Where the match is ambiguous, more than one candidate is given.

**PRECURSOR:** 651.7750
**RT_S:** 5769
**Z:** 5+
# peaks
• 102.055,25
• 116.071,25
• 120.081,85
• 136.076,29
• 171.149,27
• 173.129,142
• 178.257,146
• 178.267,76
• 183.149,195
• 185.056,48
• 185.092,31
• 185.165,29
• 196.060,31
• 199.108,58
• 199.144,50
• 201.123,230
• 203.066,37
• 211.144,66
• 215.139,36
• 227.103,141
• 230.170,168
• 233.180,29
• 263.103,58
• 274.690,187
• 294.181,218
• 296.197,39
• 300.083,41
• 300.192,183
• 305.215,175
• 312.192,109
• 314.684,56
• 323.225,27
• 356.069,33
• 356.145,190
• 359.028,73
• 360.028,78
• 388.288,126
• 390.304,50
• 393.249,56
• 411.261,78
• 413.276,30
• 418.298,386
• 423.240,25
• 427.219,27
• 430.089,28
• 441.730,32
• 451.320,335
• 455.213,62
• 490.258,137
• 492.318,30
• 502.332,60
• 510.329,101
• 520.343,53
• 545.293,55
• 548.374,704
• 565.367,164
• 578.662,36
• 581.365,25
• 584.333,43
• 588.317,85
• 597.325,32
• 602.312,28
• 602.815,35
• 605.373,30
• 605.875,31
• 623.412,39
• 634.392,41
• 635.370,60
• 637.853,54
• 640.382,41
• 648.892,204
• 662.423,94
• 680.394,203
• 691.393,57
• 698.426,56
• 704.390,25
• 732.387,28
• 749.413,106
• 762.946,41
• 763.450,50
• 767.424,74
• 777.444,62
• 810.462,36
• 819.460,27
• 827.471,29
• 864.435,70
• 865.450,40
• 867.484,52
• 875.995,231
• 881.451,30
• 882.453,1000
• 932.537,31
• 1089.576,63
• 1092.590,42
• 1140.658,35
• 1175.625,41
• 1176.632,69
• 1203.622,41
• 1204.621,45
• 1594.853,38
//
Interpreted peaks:
  102.055 immonium E
  120.081 immonium F
  171.149 int. VV-CO
  173.129 int. TV-CO
  183.149 int. PI-CO
  185.056 int. DS-H2O
  199.108 int. PE-CO
  199.144 int. VV
  201.123 int. TV
  203.066 int. DS
  211.144 int. PI
  215.139 int. IT
  227.103 int. PE
  263.103 int. FD
  274.690 y2^2
  294.181 int. PIT-H2O
  300.192 int. TVV
  305.215 intact tag
  312.192 int. PIT
  356.145 int. PEE
  390.304 a1
  411.261 int. PITV
  413.276 int. ITVV
  418.298 b1
  427.219 int. DPIT
  451.320 y1
  455.213 int. PEEV
  502.332 int. SK[TMTpro]-H2O
  510.329 int. PITVV
  520.343 int. SK[TMTpro]
  548.374 y2
  565.367 b2
  584.333 y10^3
  605.373 y5^2
  605.875 y5^2 13C
  623.412 int. PITVVL
  635.370 int. SK[TMTpro]D
  640.382 y6-NH3^2
  648.892 y6^2
  662.423 y3
  680.394 b3
  698.426 y7^2
  749.413 b4-H2O
  762.946 y8^2
  763.450 y8^2 13C
  767.424 b4
  777.444 y4
  827.471 y9^2
  864.435 b5-H2O
  867.484 y10-NH3^2
  875.995 y10^2
  882.453 b5
  932.537 y11^2
  1092.590 b7
  1175.625 b8-H2O
Peptide call: [TMTpro]-LFDSDPITVVLPEEVSK[TMTpro]DNPK[TMTpro]
Probability: 99%
Other contenders: nothing close
Mods: a TMTpro tag on the N-terminus, a TMTpro tag on K17 and a TMTpro tag on K21
Formula: C129[13C]21H243N27[15N]6O45
Monoisotopic mass: 3253.8267 Da
Intensity explained: 75%
Bonds covered: 17 of 20
Protein's organism: Mus musculus
Stretches of unproven order: P6-I7, T8-V10

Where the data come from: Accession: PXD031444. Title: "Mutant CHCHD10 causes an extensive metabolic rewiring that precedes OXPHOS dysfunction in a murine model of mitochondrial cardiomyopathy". The material is from Mus musculus. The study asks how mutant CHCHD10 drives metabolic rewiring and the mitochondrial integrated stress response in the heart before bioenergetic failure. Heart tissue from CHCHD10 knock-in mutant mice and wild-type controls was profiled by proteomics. Sample conditions: material: heart. Enzyme used for proteolysis: trypsin. Spectra from Orbitrap Fusion Lumos, fragmentation method HCD.